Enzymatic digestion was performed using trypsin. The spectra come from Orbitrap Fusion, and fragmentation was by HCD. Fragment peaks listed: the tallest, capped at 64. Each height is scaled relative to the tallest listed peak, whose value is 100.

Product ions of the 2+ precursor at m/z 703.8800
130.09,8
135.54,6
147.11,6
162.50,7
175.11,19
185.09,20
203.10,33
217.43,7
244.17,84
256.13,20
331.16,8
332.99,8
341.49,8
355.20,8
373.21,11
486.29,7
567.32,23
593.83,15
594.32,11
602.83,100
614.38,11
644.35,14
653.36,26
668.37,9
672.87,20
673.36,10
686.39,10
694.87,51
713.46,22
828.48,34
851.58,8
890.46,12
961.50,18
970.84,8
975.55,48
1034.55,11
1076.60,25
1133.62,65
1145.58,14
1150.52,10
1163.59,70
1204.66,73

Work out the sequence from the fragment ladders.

Precursor m/z = 703.8800, charge = 2+, neutral mass = 1405.745 Da.

The y series goes from the C-terminus, and its starting value is water plus a proton (19.018):
y1 147.11: +128.09 = K
y2 244.17: +97.06 = P
y3 373.21: +129.04 = E
y4 486.29: +113.08 = L/I
y5 614.38: +128.09 = K
y6 713.46: +99.08 = V
y7 828.48: +115.02 = D
y8 975.55: +147.07 = F
y9 1076.60: +101.05 = T
y10 1133.62: +57.02 = G
y11 1204.66: +71.04 = A
Taking the last y ion from MH+ leaves 202.09 = a gap that could be A + M, or T + T

From the N-terminus, the b series, with one proton (1.007) as its origin:
b2 203.10: +202.09 = a gap that could be A + M, or T + T
b? 331.16: +128.06 = a gap that could be Q, or A + G
b? 1034.55: +703.39 = a stretch of undetermined residues
b? 1163.59: +129.04 = E
Gap between the last b ion and the whole peptide (MH+, less water): 225.15 = a gap that could be K + P

That gives {202.09}AGTFDVKLEPK; these steps do not settle the rest. I and L are not distinguished.

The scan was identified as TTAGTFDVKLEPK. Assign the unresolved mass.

The gap of 202.09 is TT, calculated 202.095.
Peptide mass: 1405.745 Da (calculated).

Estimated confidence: 0.99
Matched peaks: 147.11: y1, 244.17: y2, 373.21: y3, 486.29: y4, 614.38: y5, 713.46: y6, 828.48: y7, 975.55: y8, 1076.60: y9, 1133.62: y10, 567.32: y10(2+), 1204.66: y11, 602.83: y11(2+), 653.36: y12(2+), 203.10: b2, 331.16: b4, 1034.55: b10, 1163.59: b11, 130.09: y1-17, 355.20: y3-18, 593.83: y11-18(2+), 594.32: y11-17(2+), 644.35: y12-18(2+), 185.09: b2-18, 256.13: b3-18, 1145.58: b11-18, 175.11: a2, 694.87: precursor-18(2+)